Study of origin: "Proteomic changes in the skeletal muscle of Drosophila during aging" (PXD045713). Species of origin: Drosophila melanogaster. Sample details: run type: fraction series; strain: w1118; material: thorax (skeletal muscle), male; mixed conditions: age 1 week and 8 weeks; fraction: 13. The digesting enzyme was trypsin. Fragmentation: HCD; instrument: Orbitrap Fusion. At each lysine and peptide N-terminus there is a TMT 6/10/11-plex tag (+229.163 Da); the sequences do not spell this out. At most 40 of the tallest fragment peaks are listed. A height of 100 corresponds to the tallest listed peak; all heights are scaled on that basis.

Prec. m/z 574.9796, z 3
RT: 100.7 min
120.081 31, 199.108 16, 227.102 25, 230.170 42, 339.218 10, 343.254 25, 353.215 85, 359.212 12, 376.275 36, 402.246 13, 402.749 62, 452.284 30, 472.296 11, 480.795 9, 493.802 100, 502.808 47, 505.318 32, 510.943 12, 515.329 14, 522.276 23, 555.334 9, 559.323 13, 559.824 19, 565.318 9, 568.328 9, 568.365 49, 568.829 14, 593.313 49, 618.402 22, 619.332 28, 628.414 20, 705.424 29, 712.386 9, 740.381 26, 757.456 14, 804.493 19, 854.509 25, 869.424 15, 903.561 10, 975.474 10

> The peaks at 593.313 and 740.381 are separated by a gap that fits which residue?
It works out to 147.068, which fits phenylalanine (F) (residue mass 147.068).

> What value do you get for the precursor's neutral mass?
M = (m/z − 1.00728) × 3 = 1721.917 Da.

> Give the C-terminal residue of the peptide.
Arginine [R].

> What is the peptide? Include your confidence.
#1 EYAFEPELLINR: 99%

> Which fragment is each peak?
120.081 immonium F | 230.170 cleaved tag | 359.212 b1 | 402.246 y3 | 515.329 y4 | 522.276 b2 | 565.318 a3 | 593.313 b3 | 628.414 y5 | 712.386 a4 | 740.381 b4 | 757.456 y6 | 854.509 y7 | 869.424 b5

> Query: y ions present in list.
y3, y4, y5, y6 and y7.

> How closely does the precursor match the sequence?
Theoretical m/z 574.9803; mass error -1.2 ppm.